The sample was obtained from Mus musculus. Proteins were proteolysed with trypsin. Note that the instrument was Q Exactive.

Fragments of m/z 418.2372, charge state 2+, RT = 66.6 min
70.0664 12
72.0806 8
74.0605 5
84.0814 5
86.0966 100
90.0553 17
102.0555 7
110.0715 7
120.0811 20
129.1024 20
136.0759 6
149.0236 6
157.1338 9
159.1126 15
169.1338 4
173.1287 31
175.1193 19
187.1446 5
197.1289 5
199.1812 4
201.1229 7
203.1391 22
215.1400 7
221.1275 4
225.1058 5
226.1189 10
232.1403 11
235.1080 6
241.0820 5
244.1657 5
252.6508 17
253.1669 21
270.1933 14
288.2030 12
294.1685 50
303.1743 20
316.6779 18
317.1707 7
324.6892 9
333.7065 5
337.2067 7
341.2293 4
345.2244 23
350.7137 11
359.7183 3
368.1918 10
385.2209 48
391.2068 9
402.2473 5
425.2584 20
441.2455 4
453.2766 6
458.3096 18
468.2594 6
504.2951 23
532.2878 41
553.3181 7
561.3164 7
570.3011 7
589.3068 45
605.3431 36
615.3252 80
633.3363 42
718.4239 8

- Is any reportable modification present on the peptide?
  No.

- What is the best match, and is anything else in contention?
  LRDFTLA
Chance of being right: 0.95

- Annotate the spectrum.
  imm(T) 74.0605
imm(L/I) 86.0966
y1 90.0553
imm(F) 120.0811
internal TL-CO 187.1446
internal TL-H2O 197.1289
y2 203.1391
internal TL 215.1400
b2-NH3 253.1669
b2 270.1933
b5^2 317.1707
b3-NH3 368.1918
b3 385.2209
a4 504.2951
b4 532.2878
a5 605.3431
b5-H2O 615.3252
b5 633.3363